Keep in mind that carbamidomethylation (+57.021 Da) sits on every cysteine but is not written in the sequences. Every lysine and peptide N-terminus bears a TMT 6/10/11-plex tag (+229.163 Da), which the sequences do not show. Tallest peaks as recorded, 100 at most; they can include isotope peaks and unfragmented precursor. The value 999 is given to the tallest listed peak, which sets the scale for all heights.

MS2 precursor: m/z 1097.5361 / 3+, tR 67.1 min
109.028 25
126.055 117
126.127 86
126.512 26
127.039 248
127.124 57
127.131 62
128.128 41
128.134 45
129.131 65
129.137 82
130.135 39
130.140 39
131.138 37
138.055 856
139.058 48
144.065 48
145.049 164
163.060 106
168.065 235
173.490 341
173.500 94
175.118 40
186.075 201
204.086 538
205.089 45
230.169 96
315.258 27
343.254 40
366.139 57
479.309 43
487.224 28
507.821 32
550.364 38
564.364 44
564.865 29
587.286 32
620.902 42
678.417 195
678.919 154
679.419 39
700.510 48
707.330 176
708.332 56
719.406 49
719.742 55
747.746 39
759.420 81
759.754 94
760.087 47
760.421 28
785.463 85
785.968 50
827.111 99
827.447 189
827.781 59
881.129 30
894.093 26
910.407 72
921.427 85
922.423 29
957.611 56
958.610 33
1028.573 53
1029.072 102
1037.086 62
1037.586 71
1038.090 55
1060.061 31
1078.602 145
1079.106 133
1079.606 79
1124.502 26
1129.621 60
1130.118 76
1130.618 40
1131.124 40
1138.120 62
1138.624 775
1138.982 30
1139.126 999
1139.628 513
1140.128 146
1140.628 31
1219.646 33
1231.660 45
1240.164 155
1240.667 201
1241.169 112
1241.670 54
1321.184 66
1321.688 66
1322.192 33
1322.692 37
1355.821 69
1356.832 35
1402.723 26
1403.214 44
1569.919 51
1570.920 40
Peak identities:
- y1 +R, 175.118
- b1 +I, 343.254
- b2 +K, 700.510
- b4 +QE, 957.611
- b4++, 479.309
- b5++ +G, 507.821
- b6++ +I, 564.364
- b7++ +L, 620.902
- b8 +D, 1355.821
- b8++, 678.417
- b10 +VD, 1569.919
- b10++, 785.463
- y5-NH3, 487.224
- a1, 315.258
- HexNAc fragment oxonium, 138.055
- HexNAc fragment oxonium, 144.065
- HexNAc-2H2O oxonium, 168.065
- HexNAc-H2O oxonium, 186.075
- HexNAc oxonium, 204.086
- HexHexNAc oxonium, 366.139
- Y1+++, 759.420
- Y2+++, 827.111
- Y3+++, 881.129
- Y0++, 1037.086
- Y1++, 1138.624
- Y2++, 1240.164
- Y3++, 1321.184
- whole tag, 230.169
- reporter, 126.127
- reporter, 127.124
- reporter, 127.131
- reporter, 128.128
- reporter, 128.134
- reporter, 129.131
- reporter, 129.137
- reporter, 130.135
- reporter, 130.140
- reporter, 131.138
- HexNAc fragment oxonium M+1, 139.058
- HexNAc oxonium M+1, 205.089
- b6++ M+1, 564.865
- b8++ M+1, 678.919
- b8++ M+2, 679.419
- Y1+++ M+1, 759.754
- Y1+++ M+2, 760.087
- Y1+++ M+3, 760.421
- b10++ M+1, 785.968
- Y2+++ M+1, 827.447
- Y2+++ M+2, 827.781
- b4 M+1, 958.610
- Y0++ M+1, 1037.586
- Y0++ M+2, 1038.090
- Y1++ M+1, 1139.126
- Y1++ M+2, 1139.628
- Y1++ M+3, 1140.128
- Y2++ M+1, 1240.667
- Y2++ M+2, 1241.169
- Y2++ M+3, 1241.670
- Y3++ M+1, 1321.688
- Y3++ M+2, 1322.192
- Y3++ M+3, 1322.692
- b8 M+1, 1356.832
- b10 M+1, 1570.920
Proposed peptide: IKQEGILDVDGASN[Glycan:HexNAc2Hex5]R with an M+1 precursor
Estimated probability: 0.90
Other contenders: none in contention
Mods: an N-glycan of composition HexNAc2Hex5 on N14 | Formula: C129[13C]8H231N25[15N]2O64 | Bond coverage: 9 of 14 | Observed mass: 3289.586 Da (M+1 peak) | Stretches of unproven order: Q3-E4, V9-D10, G11-N14

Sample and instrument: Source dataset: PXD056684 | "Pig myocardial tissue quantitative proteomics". Species of origin: Sus scrofa domesticus. Experimental condition: strain: Large White; material: myocardial tissue. Proteolysis: trypsin. The instrument was Orbitrap Fusion, and the fragmentation method was HCD.